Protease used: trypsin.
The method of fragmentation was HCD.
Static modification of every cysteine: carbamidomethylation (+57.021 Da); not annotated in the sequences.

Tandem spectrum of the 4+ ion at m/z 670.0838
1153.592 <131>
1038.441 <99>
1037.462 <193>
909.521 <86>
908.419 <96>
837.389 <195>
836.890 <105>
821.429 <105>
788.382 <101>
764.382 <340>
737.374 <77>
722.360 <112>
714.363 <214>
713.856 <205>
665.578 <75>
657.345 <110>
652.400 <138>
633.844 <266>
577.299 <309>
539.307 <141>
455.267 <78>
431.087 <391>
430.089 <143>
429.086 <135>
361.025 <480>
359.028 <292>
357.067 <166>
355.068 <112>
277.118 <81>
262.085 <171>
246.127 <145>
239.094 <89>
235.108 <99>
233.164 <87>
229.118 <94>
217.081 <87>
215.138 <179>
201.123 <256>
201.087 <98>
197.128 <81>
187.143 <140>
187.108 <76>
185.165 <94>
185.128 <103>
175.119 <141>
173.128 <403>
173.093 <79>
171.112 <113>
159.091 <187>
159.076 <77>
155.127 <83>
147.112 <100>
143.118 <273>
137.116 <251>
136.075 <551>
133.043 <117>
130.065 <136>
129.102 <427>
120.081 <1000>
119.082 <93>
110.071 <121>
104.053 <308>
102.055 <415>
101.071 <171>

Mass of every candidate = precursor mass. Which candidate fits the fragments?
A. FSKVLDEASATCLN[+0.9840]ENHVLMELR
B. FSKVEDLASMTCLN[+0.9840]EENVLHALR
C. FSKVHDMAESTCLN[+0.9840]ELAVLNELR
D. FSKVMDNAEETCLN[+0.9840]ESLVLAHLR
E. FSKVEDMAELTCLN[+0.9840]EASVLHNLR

Pick E, FSKVEDMAELTCLN[+0.9840]EASVLHNLR. Matches (b and y ions) = 2 for A, 2 for B, 3 for C, 2 for D and 14 for E.

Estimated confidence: 0.99
Matched peaks: 102.055 imm E, 104.053 imm M, 110.071 imm H, 120.081 imm F, 133.043 imm C(cam), 175.119 y1, 235.108 b2, 455.267 y8++, 539.307 y4, 577.299 y10++, 633.844 y11++, 652.400 y5, 665.578 p-H2O++++, 713.856 y12++, 714.363 y12++ M+1, 764.382 y13++, 837.389 b7, 908.419 b8, 909.521 y8, 1037.462 b9, 1153.592 y10